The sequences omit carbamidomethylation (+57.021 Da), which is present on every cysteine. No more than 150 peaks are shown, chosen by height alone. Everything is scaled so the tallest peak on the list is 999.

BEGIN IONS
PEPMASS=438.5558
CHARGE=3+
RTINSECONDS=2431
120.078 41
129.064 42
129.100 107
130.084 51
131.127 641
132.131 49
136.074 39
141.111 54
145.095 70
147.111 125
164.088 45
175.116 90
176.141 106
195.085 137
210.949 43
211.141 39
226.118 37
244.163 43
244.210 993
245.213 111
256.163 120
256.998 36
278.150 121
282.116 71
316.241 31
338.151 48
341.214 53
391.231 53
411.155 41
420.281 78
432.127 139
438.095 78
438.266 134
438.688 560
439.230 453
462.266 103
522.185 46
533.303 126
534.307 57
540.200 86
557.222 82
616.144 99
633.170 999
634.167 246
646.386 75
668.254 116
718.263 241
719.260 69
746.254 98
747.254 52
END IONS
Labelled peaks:
- y1 +K, 147.11
- y2 +M, 278.15
- y3 +L, 391.23
- y4 +A, 462.27
- y5 +A, 533.30
- y6 +L, 646.39
- b2 +GH, 195.09
- b3 +S, 282.12
- b4 +E, 411.16
- b5 +E, 540.20
- b6 +Q, 668.25
- y1-H2O, 129.10
- y1-NH3, 130.08
- b5-H2O, 522.19
- int LAA, 256.16
- y5 isotope, 534.31
Suggested sequence: GHSEEQLAALMK
Confidence: 0.99
Alternatives: none
Calculated mass: 1312.6445 Da
Precursor error: +0.8 ppm
Intensity explained: 19%
Bond coverage: 10 of 11

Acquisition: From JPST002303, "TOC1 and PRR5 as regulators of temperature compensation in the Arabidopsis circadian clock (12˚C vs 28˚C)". Species sampled: Arabidopsis thaliana. The digestion used trypsin. Which instrument and fragmentation? Orbitrap Exploris 480 and HCD.